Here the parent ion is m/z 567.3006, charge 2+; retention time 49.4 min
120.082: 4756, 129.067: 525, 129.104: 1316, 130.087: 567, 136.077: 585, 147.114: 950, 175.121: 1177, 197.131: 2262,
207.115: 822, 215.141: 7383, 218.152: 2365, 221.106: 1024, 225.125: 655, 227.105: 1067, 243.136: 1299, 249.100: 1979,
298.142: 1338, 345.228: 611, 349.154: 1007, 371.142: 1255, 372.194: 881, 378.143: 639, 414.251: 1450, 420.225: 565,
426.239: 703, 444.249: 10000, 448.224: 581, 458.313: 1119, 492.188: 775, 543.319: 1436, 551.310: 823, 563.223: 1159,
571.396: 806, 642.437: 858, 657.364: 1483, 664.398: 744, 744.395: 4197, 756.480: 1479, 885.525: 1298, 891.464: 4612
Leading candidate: EIFSNVPEAK, 99%
Calculated monoisotopic mass: 1132.5764 Da | Mass error: +9.0 ppm | Bonds covered: 7 of 9
Assigned peaks: 147.11: y1+ | 218.15: y2+ | 444.25: y4+ | 543.32: y5+ | 657.36: y6+ | 744.40: y7+ | 891.46: y8+ | 243.14: b2+ | 129.10: y1-H2O+ | 130.09: y1-NH3+ | 426.24: y4-H2O+ | 225.13: b2-H2O+ | 372.19: b3-H2O+ | 215.14: a2+ | 197.13: internal VP | 227.11: internal PE | 298.14: internal PEA | 349.15: internal FSN | 448.22: internal FSNV | 120.08: Imm-F

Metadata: Enzyme: trypsin. Recorded with HCD fragmentation (instrument: Orbitrap Fusion Lumos).